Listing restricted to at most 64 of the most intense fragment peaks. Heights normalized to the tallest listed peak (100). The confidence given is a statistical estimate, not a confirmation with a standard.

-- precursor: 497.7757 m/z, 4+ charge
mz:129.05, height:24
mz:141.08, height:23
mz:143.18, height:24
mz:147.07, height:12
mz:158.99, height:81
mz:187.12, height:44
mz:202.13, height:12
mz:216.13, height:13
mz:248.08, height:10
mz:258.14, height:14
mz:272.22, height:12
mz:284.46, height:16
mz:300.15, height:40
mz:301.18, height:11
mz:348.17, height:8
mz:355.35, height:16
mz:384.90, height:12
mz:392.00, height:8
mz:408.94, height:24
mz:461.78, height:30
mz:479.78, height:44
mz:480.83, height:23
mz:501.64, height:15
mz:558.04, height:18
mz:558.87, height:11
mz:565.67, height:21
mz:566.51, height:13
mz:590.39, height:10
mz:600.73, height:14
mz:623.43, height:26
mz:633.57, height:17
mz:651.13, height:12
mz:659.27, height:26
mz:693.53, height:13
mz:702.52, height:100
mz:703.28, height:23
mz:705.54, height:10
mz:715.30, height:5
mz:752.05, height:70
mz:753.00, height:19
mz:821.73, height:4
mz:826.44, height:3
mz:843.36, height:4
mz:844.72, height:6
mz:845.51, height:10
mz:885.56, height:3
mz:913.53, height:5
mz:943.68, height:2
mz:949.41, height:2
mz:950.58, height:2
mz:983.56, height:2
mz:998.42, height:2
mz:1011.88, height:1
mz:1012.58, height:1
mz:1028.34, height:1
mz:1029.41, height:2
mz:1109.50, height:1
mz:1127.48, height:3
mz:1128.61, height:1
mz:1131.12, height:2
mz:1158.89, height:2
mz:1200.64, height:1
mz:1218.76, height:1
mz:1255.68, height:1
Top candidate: SVLWVSADGLRVVDDKTK - near certain, 99%
Modified residues: none; Precursor mass error: -0.1 ppm; Share of listed intensity explained: 53%; Protein's organism: Mus musculus; Precursor neutral mass: 1987.074 Da
Ions assigned:
mz,ion
129.05,y(1)-H2O
147.07,y(1)
158.99,imm. W
187.12,b(2)
248.08,y(2)
272.22,a(3)
300.15,b(3)
501.64,y(14)+++
565.67,y(10)++
623.43,y(11)++
633.57,b(12)-H2O++
659.27,y(12)++
693.53,y(13)-H2O++
702.52,y(13)++
705.54,y(6)
715.30,a(7)
752.05,y(14)++

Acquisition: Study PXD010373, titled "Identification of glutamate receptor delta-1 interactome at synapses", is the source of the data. The sample material stems from Mus musculus. The sample: strain: Swiss; material: brain synaptic membrane fraction; time: postnatal day 15; extract: immunoprecipitation, on-bead tryptic digest. The proteins underwent trypsin digestion. Tandem mass spectra were obtained on Orbitrap Fusion Lumos by means of HCD fragmentation. Low-resolution MS/MS; allow 0.5 m/z on fragment masses.